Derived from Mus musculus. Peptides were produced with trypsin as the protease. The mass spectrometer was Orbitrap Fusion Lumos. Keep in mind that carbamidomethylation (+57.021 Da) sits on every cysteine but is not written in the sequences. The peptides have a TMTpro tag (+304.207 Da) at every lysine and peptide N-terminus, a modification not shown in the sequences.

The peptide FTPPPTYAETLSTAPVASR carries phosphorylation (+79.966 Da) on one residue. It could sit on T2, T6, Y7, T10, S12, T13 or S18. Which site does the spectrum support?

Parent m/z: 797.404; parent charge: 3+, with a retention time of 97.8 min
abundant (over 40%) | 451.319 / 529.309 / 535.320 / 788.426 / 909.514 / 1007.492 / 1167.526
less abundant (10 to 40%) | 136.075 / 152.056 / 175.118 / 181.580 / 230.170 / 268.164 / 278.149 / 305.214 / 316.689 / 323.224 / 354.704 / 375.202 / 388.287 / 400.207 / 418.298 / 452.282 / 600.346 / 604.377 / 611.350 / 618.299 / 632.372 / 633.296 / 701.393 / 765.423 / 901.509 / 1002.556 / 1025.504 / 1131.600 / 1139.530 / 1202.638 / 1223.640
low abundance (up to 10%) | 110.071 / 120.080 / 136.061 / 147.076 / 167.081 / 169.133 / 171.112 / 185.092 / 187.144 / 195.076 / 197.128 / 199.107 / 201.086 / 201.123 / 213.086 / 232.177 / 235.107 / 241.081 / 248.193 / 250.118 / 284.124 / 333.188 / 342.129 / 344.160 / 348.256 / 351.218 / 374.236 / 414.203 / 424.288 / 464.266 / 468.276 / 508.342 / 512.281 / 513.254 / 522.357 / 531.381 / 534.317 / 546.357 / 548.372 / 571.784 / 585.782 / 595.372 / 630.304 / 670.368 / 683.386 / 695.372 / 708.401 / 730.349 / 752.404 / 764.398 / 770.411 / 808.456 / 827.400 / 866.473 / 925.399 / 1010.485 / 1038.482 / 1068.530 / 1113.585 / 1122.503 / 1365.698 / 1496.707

For b2+ at 633.296, b3+ at 730.349 and b4+ at 827.400, T2 gives a match and placement on T6 gives none. The evidence from b2+ at 633.296, b3+ at 730.349 and b6+ at 1025.504 fits T2 and not Y7. For y10+ at 1002.556, y11+ at 1131.600 and y12+ at 1202.638, T2 gives a match and placement on T10 gives none. The site is T2, that is, FT(+79.97)PPPTYAETLSTAPVASR.

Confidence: 99%
Fragment assignments:
120.080,Imm-F
136.075,Imm-Y
169.133,internal PV-CO
171.112,internal VA
175.118,y1+
197.128,internal PV
199.107,internal PT
201.086,internal AE
201.123,internal LS
235.107,internal YA
268.164,internal APV
305.214,tag ion
333.188,y3+
424.288,a1+
452.282,b1+
512.281,y5-NH3+
529.309,y5+
535.320,b2-H3PO4+
600.346,y6+
632.372,b3-H3PO4+
633.296,b2+
683.386,y7-H2O+
701.393,y7+
730.349,b3+
770.411,y8-H2O+
788.426,y8+
827.400,b4+
901.509,y9+
1002.556,y10+
1007.492,b6-H2O+
1025.504,b6+
1113.585,y11-H2O+
1131.600,y11+
1202.638,y12+
1365.698,y13+